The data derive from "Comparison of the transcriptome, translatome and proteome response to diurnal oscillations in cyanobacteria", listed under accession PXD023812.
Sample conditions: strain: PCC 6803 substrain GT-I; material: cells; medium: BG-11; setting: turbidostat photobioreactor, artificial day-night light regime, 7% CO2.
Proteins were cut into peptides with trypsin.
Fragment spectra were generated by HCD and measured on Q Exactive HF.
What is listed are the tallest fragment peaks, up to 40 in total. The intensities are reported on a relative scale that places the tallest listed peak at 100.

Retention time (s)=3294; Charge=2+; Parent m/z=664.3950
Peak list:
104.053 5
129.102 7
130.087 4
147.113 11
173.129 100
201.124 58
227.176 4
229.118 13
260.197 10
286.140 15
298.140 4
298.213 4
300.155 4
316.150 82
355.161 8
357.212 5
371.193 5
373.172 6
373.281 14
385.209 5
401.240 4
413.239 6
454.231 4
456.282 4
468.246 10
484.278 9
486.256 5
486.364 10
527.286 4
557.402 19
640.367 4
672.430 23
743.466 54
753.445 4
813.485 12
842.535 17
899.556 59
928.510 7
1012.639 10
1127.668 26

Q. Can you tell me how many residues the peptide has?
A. Residues: 13.

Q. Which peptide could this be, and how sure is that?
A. SIDLGVAN(deam)AILIK, probability 99%

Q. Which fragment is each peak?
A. 147.113 is y1, 260.197 is y2, 373.281 is y3, 486.364 is y4, 557.402 is y5, 672.430 is y6, 743.466 is y7, 842.535 is y8, 899.556 is y9, 1012.639 is y10, 1127.668 is y11, 201.124 is b2, 316.150 is b3, 486.256 is b5, 129.102 is y1-H2O, 130.087 is y1-NH3, 298.140 is b3-H2O, 468.246 is b5-H2O, 173.129 is a2, 227.176 is internal IL, 229.118 is internal ID, 286.140 is internal DLG, 298.213 is internal AIL, 300.155 is internal N(deam)AI, 371.193 is internal AN(deam)AI, 385.209 is internal DLGV, 413.239 is internal N(deam)AIL

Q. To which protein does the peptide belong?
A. Enolase (eno, P77972), residues 329 to 341.

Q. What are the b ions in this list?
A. b2, b3 and b5.

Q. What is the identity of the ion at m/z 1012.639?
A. m/z 1012.639: y10, the last 10 residues (LGVANAILIK), charge 1+.

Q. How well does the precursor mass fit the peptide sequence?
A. The mass error is -0.3 ppm, as the calculated m/z is 664.3952.